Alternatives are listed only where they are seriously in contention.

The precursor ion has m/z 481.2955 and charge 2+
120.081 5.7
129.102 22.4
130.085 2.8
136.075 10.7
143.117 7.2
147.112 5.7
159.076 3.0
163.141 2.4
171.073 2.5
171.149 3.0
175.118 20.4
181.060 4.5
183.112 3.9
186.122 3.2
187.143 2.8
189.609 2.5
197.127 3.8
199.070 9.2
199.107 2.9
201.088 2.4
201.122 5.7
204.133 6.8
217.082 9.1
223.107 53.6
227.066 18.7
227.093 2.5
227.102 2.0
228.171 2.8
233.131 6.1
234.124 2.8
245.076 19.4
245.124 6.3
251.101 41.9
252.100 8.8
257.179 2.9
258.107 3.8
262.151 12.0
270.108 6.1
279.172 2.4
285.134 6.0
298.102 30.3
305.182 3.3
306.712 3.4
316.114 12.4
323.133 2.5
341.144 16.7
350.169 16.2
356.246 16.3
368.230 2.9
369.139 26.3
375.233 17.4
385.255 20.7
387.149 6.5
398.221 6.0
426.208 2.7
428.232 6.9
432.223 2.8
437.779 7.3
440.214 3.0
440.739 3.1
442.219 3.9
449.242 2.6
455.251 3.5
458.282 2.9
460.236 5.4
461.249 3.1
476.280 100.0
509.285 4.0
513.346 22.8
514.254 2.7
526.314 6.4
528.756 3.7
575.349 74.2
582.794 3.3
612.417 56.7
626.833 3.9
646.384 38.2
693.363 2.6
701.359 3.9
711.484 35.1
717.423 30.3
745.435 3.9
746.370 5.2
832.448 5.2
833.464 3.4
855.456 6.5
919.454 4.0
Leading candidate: SYVVKPIR
How sure: 99%
Modified residues: none | Formula: C45H76N12O11 | Monoisotopic mass: 960.5757 Da | Share of listed intensity explained: 32% | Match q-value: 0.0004 | Protein match: Methionine aminopeptidase 2 (map-2, H1UBK1) | Residues the ladder does not order: P6-I7
Assigned peaks: immonium Y = 136.08; y1 = 175.12; a2 = 223.11; b2 = 251.10; y4++ = 257.18; y5++ = 306.71; b3 = 350.17; y6++ = 356.25; y3-NH3 = 368.23; y3 = 385.26; y7++ = 437.78; b4 = 449.24; y4 = 513.35; y5 = 612.42; y6 = 711.48

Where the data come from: The sample derives from Caenorhabditis elegans. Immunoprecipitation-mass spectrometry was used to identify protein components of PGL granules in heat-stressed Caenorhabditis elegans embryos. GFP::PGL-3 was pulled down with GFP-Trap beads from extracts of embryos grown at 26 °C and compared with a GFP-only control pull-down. Experimental condition: material: embryos; treatment: heat stress (26 °C); extract: GFP-Trap immunoprecipitation. The digestion used trypsin. Spectra were acquired by HCD fragmentation; the instrument was Orbitrap Exploris 480.